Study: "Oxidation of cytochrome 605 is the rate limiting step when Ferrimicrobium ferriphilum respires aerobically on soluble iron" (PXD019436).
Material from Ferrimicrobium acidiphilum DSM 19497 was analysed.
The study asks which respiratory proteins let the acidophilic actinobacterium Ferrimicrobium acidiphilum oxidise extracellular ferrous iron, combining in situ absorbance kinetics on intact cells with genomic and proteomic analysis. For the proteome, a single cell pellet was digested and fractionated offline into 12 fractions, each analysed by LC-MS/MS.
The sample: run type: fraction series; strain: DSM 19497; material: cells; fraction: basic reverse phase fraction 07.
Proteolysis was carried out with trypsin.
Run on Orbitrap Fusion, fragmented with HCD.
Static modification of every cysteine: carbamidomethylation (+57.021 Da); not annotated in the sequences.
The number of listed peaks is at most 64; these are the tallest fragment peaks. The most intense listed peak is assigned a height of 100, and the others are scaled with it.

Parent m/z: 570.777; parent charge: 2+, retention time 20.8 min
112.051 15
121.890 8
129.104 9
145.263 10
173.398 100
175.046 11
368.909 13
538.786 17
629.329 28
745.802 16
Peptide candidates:
1) M(+15.99)NLHPLEDR (tentative, 60%)
Measured neutral mass: 1139.539 Da
Interpreted peaks: 629.329 -> y5